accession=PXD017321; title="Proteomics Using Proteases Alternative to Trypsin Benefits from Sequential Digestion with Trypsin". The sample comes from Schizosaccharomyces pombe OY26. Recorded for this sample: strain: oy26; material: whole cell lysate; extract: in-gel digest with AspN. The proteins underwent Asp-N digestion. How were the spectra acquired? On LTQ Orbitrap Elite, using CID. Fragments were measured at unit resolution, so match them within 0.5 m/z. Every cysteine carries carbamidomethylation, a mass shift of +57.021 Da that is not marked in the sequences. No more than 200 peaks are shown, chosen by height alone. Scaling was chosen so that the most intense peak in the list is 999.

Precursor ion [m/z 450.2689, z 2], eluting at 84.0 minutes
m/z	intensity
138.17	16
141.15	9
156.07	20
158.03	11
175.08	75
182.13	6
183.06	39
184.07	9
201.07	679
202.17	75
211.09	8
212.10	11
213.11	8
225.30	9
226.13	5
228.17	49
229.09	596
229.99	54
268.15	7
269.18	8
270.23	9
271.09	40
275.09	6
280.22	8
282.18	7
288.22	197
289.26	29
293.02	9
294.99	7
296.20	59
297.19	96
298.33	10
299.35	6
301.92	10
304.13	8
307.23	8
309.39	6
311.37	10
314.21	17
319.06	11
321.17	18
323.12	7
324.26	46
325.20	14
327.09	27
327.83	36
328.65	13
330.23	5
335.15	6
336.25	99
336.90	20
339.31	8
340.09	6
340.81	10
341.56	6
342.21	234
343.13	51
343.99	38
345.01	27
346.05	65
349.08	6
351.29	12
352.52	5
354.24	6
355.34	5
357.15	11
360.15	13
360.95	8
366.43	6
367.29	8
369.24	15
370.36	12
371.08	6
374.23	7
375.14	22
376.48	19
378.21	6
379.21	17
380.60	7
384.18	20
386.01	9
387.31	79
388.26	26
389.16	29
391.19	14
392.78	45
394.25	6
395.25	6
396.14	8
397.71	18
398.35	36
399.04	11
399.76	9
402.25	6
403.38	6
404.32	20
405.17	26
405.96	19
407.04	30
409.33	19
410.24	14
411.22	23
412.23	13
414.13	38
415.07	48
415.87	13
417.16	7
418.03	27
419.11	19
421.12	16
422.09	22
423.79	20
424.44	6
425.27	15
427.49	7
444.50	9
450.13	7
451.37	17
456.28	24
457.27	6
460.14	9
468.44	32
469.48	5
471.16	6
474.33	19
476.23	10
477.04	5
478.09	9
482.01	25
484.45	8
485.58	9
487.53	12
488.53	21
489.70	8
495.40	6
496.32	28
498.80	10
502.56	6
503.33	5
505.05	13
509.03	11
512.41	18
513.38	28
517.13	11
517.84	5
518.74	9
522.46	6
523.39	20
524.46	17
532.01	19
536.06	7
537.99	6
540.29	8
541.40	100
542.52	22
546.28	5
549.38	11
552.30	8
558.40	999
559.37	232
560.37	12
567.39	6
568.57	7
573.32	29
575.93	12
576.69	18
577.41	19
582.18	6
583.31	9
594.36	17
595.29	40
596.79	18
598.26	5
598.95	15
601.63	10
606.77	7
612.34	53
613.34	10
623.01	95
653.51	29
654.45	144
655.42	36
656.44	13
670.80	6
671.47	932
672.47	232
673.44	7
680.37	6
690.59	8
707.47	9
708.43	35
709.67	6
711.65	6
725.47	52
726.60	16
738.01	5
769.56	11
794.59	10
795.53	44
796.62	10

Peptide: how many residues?
Residues: 8.

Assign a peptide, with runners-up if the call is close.
* DLLNGVIR [confident]

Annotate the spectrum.
175.08	y1 +R
288.22	y2 +I
387.31	y3 +V
558.40	y5 +NG
671.47	y6 +L
336.25	y6^2+
229.09	b2 +DL
342.21	b3 +L
456.28	b4 +N
513.38	b5 +G
612.34	b6 +V
725.47	b7 +I
541.40	y5-NH3
654.45	y6-NH3
324.26	b3-H2O
496.32	b5-NH3
595.29	b6-NH3
708.43	b7-NH3
201.07	a2
388.26	y3 isotope
457.27	b4 isotope
542.52	y5-NH3 isotope
559.37	y5 isotope
613.34	b6 isotope
655.42	y6-NH3 isotope
672.47	y6 isotope
726.60	b7 isotope

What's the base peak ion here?
The peak at m/z 558.40 is assigned to y5, which represents the last 5 residues (NGVIR), charge 1+.

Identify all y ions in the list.
y1, y2, y3, y5 and y6.

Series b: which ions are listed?
b2, b3, b4, b5, b6 and b7.

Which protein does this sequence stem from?
T-complex protein 1 subunit alpha (cct1, O94501), residues 498 to 505.